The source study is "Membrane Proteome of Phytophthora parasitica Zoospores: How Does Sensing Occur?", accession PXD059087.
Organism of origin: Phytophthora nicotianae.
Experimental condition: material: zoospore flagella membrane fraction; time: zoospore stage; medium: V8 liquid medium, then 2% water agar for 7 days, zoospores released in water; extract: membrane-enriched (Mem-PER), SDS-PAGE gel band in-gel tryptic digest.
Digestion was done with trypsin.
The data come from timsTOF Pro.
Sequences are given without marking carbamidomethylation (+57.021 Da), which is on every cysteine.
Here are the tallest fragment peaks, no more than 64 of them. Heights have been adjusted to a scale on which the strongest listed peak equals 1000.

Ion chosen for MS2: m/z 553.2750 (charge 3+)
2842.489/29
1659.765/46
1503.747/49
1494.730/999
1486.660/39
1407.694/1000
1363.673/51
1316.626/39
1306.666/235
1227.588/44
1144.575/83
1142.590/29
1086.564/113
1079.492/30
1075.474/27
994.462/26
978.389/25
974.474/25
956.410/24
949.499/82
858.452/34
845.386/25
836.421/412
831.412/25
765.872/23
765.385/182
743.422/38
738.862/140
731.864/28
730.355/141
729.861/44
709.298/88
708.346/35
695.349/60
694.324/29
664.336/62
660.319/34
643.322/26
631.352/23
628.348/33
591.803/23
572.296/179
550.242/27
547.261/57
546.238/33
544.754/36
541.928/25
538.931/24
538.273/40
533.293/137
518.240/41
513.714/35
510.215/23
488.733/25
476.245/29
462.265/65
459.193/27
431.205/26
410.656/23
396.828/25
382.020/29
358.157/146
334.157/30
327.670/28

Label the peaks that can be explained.
y4+ = 462.265, b9-H2O++ = 488.733, y5+ = 533.293, precursor-H2O+++ = 547.261, y11++ = 572.296, y6+ = 664.336, y13-H2O++ = 695.349, b6+ = 709.298, y14-H2O++ = 738.862, y7+ = 765.385, y8+ = 836.421, y9+ = 949.499, b9+ = 994.462, y10+ = 1086.564, y12+ = 1306.666, y13+ = 1407.694, y14+ = 1494.730

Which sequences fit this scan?
* YSTYGHIATMAESVK | 99%

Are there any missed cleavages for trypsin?
The peptide contains none.